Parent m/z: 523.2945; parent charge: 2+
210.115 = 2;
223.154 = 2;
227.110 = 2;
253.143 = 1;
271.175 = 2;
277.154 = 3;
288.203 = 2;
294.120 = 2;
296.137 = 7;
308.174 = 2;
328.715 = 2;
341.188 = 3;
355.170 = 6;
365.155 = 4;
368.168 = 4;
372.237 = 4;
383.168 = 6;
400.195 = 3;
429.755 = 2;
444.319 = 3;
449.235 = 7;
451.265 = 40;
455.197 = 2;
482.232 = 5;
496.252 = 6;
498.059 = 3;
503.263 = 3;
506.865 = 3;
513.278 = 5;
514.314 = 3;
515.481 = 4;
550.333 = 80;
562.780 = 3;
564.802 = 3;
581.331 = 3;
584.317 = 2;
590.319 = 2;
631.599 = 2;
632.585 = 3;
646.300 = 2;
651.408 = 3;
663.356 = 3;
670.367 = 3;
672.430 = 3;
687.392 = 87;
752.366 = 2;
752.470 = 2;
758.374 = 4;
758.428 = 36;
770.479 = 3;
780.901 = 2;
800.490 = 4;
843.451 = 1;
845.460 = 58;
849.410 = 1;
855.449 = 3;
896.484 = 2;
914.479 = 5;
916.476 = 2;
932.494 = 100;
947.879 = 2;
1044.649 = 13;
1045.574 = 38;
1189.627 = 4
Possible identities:
1. LSSAHVYLR (99%)
Elemental formula: C47H76N14O13 | Calculated monoisotopic mass: 1044.5716 Da | Error: +2.7 ppm | Explained intensity: 78% | Bond coverage: 7 of 8 | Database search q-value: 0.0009 | Protein: Coiled-coil domain-containing protein 25 (Ccdc25, Q78PG9) | Measured neutral mass: 1044.574 Da | Order not shown by the fragments: L8-R9
Peak labels: 271.175 is y2-NH3, 277.154 is int YL, 288.203 is y2, 296.137 is int SAH, 383.168 is int SSAH, 400.195 is int HVY, 451.265 is y3, 496.252 is b5, 513.278 is int HVYL, 550.333 is y4, 670.367 is y5-NH3, 687.392 is y5, 758.374 is b7, 758.428 is y6, 845.460 is y7, 914.479 is y8-H2O, 932.494 is y8, 1045.574 is parent

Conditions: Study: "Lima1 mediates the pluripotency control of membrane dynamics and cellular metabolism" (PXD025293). The origin of the sample is Mus musculus. Sample details: treatment: proximity-dependent biotinylation of Lima1 interactors; extract: anti-biotin antibody enrichment of biotinylated peptides. The digest was prepared with trypsin. MS used: timsTOF Pro. Multiply charged fragments may be listed at their singly charged m/z, since the data were charge-deconvoluted.